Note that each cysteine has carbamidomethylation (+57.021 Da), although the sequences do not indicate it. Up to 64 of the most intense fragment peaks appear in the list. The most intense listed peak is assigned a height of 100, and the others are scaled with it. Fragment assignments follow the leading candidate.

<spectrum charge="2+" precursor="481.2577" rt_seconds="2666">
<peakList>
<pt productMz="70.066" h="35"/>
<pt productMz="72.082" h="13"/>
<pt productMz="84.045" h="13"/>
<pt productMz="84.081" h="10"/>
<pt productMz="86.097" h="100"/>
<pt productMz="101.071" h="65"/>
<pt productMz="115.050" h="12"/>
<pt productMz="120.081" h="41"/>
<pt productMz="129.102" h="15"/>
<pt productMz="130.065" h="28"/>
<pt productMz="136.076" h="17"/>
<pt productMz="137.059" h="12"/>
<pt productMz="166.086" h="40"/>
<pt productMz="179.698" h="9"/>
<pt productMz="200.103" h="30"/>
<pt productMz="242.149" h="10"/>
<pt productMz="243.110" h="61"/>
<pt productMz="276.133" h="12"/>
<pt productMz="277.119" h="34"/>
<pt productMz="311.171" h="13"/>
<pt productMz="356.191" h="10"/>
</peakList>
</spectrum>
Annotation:
ion	m/z
Imm-Q-NH3	84.05
Imm-L/I	86.10
Imm-Q	101.07
b2	115.05
Imm-F	120.08
y1	166.09
QA internal	200.10
QL internal	242.15
b3	243.11
y2-H2O	276.13
y2-NH3	277.12
b4	356.19
Candidate: GGQLIQAQF
Posterior probability: 99%
PTMs: none; Formula: C43H68N12O13; Monoisotopic mass: 960.5029 Da; Matched intensity: 74%; Protein: DegP/HtrA-family serine protease (CCNA_01341, A0A0H3C696); Residues whose order the peaks leave open: I5-Q8

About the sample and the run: Species sampled: Caulobacter vibrioides. Sample details: strain: NA1000 derivative; material: cells; extract: anti-FLAG co-immunoprecipitation after formaldehyde crosslinking. Digested with trypsin. Recorded with HCD fragmentation (instrument: Q Exactive Plus).